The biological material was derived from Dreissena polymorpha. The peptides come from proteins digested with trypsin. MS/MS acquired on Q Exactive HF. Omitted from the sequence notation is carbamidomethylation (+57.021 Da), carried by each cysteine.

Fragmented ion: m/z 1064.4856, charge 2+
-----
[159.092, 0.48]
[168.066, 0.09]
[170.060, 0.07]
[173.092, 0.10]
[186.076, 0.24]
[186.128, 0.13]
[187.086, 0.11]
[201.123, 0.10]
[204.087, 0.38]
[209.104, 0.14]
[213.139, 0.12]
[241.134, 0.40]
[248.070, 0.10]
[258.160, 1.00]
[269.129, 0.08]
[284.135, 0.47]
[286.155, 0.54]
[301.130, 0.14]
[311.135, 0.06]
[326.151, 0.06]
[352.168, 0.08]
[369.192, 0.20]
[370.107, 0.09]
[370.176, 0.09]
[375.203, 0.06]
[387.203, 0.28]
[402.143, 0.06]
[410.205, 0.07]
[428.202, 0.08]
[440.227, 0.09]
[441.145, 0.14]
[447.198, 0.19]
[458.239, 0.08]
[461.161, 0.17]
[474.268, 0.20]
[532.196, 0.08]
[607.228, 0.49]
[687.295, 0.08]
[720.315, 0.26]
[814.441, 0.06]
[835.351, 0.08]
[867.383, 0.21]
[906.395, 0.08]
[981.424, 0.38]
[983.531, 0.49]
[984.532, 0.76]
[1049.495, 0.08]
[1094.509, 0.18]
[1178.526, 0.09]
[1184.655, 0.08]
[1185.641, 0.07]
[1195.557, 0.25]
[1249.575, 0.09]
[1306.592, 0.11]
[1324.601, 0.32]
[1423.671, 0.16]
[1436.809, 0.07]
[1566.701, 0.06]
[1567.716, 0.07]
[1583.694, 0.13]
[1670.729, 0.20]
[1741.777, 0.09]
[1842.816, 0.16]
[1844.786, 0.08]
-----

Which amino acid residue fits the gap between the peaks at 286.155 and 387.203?
The match is threonine (T): gap 101.048, residue mass 101.048.

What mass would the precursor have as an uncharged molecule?
2126.957 Da = 2 × (m/z − 1.00728).

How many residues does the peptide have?
The peptide is 18 residues long.

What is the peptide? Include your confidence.
WVTASCVETLNFLCYHAG 99%

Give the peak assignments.
y3 = 284.135; y4 = 447.198; y5 = 607.228; y6 = 720.315; y7 = 867.383; y8 = 981.424; y9 = 1094.509; y10 = 1195.557; y11 = 1324.601; y12 = 1423.671; y13 = 1583.694; y14 = 1670.729; y15 = 1741.777; y16 = 1842.816; b2 = 286.155; b3 = 387.203; b4 = 458.239; y10-NH3 = 1178.526; y11-H2O = 1306.592; b3-H2O = 369.192; b4-H2O = 440.227; b6-H2O = 687.295; a2 = 258.160; int TA = 173.092; int VT = 201.123; int HA = 209.104; int SC = 248.070; int YH = 301.130; int LNF = 375.203; int CYH = 461.161; int CYHA = 532.196; immonium W = 159.092

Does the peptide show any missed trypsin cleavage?
Count: 0.

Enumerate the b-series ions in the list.
b2, b3 and b4.